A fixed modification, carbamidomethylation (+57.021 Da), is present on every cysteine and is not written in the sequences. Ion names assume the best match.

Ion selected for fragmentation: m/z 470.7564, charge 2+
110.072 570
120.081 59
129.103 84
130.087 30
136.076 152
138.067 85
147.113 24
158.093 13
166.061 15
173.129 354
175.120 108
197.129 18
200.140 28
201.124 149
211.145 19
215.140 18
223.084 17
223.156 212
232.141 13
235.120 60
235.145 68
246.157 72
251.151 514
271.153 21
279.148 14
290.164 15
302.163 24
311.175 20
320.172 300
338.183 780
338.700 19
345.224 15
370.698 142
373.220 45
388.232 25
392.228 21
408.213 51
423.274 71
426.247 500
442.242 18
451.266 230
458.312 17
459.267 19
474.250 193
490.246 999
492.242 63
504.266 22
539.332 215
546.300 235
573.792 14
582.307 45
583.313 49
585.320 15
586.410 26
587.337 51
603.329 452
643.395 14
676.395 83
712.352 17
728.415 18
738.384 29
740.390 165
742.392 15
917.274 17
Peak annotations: y1 at 175.120; y2 at 246.157; y4 at 490.246; y5 at 603.329; y6 at 740.390; y6²⁺ at 370.698; b2 at 201.124; b3 at 338.183; b4 at 451.266; y1-NH3 at 158.093; y4-CH4SO at 426.247; y5-CH4SO at 539.332; y6-CH4SO at 676.395; y6-CH4SO²⁺ at 338.700; b3-H2O at 320.172; a2 at 173.129; a4 at 423.274; int(LP) at 211.145; int(LH-CO) at 223.156; int(LH) at 251.151; immonium H at 110.072
Proposed sequence: SLHLPM(ox)AR
Assignment confidence: 99%
Lower-ranked matches: none
Modifications: oxidation on M6
Formula: C40H69N13O11S
Calculated monoisotopic mass: 939.4960 Da
Precursor error: +2.4 ppm
Protein match: Tyrosine-protein phosphatase non-receptor type 14 (PTPN14, Q15678)
Protein positions: 660-667
Organism: Homo sapiens
Precursor neutral mass: 939.498 Da

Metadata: organism=Homo sapiens. The enzyme used for digestion was trypsin. Dissociation method: HCD.